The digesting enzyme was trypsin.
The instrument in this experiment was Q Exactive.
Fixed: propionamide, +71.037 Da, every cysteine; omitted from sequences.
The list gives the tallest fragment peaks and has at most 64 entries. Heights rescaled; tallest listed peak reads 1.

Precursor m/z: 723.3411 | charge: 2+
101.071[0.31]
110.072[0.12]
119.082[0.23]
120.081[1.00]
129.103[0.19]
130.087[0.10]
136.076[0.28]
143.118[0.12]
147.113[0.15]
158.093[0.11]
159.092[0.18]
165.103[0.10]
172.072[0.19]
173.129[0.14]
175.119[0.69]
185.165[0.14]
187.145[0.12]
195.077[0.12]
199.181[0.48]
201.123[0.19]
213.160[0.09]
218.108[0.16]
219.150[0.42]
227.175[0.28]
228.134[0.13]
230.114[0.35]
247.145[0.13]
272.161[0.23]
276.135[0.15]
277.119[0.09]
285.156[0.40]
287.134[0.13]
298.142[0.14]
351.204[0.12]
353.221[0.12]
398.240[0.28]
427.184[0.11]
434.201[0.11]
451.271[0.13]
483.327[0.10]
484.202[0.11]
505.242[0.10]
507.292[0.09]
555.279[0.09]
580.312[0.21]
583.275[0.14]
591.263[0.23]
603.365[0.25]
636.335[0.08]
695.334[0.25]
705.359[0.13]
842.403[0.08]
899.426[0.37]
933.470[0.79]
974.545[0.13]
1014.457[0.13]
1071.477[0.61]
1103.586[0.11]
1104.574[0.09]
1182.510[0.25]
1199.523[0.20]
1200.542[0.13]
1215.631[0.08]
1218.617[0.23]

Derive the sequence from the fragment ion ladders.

With m/z 723.3411 and charge 2+, the precursor has a neutral mass of 1444.668 Da.

y ladder (C-terminus first), start = water + proton (19.018):
y1 175.119: +156.101 = R
y3 451.271: +276.152 = a gap that fits L/I + Y (order open)
y4 580.312: +129.041 = E
y5 695.334: +115.022 = D
y6 842.403: +147.069 = F
y7 899.426: +57.023 = G
y8 1014.457: +115.031 = D
y9 1071.477: +57.020 = G
y10 1199.523: +128.046 = Q
Subtracting the last y ion from MH+: 246.15 = a gap that fits F + V (order open)

Result: [246.15 Da]QGDGFDE[276.152 Da]R, incomplete where a mass is shown.

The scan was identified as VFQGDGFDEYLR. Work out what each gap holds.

VF accounts for the 246.15 gap (calc. 246.137).
YL accounts for the 276.152 gap (calc. 276.147).
The peptide's calculated mass is 1444.662 Da.

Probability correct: 99%
Marked peaks: 101.071 [immonium Q], 120.081 [immonium F], 136.076 [immonium Y], 158.093 [y1-NH3], 175.119 [y1], 219.150 [a2], 247.145 [b2], 451.271 [y3], 580.312 [y4], 591.263 [y10-H2O^2], 695.334 [y5], 842.403 [y6], 899.426 [y7], 1014.457 [y8], 1071.477 [y9], 1182.510 [y10-NH3], 1199.523 [y10]